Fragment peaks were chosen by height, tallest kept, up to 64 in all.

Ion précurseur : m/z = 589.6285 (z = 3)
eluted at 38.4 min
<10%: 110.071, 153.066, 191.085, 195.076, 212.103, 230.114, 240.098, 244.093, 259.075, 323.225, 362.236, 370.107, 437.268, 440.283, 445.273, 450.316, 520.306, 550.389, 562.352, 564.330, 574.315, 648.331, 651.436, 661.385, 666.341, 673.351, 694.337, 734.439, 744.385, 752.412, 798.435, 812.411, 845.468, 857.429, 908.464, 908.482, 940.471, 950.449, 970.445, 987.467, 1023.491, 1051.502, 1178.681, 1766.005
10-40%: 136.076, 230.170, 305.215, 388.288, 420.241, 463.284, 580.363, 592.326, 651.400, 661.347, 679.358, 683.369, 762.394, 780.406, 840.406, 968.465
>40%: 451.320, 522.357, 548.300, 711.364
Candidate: (tmtpro)-GTESTQDAC(triox)AK(tmtpro)
Assignment confidence: 0.90
Explained intensity: 40% | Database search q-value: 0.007 | Precursor neutral mass: 1765.864 Da | Residues whose order the peaks leave open: none
Annotated peaks: [(451.32, "y1"), (522.36, "y2"), (592.33, "b3"), (679.36, "b4"), (661.35, "b4-H2O"), (305.22, "whole tag"), (463.28, "b2"), (762.39, "b5-H2O"), (780.41, "b5"), (744.39, "y4"), (673.35, "y3"), (564.33, "a3"), (574.32, "b3-H2O"), (445.27, "b2-H2O"), (908.46, "b6"), (970.45, "y6-NH3"), (987.47, "y6"), (362.24, "b1"), (752.41, "a5"), (1023.49, "b7")]

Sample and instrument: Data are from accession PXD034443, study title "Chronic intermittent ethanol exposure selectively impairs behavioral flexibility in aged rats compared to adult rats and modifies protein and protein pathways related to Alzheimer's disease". Sample: Rattus norvegicus. Sample conditions: material: hippocampus; time: young adult (8 weeks old at start); tmt mix: ethanol gavage and water gavage rats; fraction: 12. Digest: trypsin. Measurements were performed with Q Exactive HF as the instrument.